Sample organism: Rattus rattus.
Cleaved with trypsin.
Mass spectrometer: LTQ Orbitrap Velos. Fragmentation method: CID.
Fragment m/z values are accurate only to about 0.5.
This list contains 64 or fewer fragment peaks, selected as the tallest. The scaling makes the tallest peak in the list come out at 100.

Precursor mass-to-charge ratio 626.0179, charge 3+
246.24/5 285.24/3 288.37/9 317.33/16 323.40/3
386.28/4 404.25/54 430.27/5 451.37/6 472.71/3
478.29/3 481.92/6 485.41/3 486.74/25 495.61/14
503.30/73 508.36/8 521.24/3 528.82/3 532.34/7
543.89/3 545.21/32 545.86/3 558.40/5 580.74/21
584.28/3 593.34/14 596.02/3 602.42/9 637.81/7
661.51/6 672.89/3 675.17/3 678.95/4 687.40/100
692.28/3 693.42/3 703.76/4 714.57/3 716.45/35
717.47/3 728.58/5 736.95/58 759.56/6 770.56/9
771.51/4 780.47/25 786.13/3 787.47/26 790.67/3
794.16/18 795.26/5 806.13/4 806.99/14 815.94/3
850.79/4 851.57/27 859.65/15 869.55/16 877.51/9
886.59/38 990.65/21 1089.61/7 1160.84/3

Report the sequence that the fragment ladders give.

The 3+ precursor at m/z 626.0179 corresponds to a neutral mass of 1875.032 Da.

y series, read from the C-terminus, beginning at water plus a proton (19.018):
y2 246.24: +227.22 = a mass that would fit A + R, or L/I + N, or Q + V
y3 317.33: +71.09 = A
y4 404.25: +86.92 = S
y5 503.30: +99.05 = V
y6 602.42: +99.12 = V
y7 716.45: +114.03 = N
y8 787.47: +71.02 = A
y9 886.59: +99.12 = V
Between the last y ion and the whole peptide (MH+): 989.45 = an unread stretch

From the N-terminus, the b series, with one proton (1.007) as its origin:
b2 532.34: +531.33 = a mass that would fit A + R, or L/I + N, or Q + V, after taking off the terminal +304.21
b3 661.51: +129.17 = E
b5 877.51: +216.00 = a mass that would fit D + T, or E + S
b6 990.65: +113.14 = L/I
b7 1089.61: +98.96 = V
b8 1160.84: +71.23 = A

From these steps alone: [531.33]E[216.00]LVANVVSA[227.22]. L is written for L/I.

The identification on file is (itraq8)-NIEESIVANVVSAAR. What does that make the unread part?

(itraq8)-NI accounts for the 531.33 gap (calc. 531.332).
ES accounts for the 216.00 gap (calc. 216.075).
AR accounts for the 227.22 gap (calc. 227.138).
The peptide's calculated mass is 1875.037 Da.

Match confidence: firm, 99%
Ion assignments:
246.24: y2 +AR
317.33: y3 +A
404.25: y4 +S
503.30: y5 +V
602.42: y6 +V
716.45: y7 +N
787.47: y8 +A
886.59: y9 +V
543.89: y11(2+) +SI
672.89: y13(2+) +EE
532.34: b2 +(itraq8)-NI
661.51: b3 +E
877.51: b5 +ES
990.65: b6 +I
1089.61: b7 +V
545.21: b7(2+)
1160.84: b8 +A
580.74: b8(2+)
687.40: b10(2+) +NV
736.95: b11(2+) +V
780.47: b12(2+) +S
851.57: b14(2+) +AA
386.28: y4-18
485.41: y5-18
869.55: y9-17
806.99: b13-18(2+)
717.47: y7+i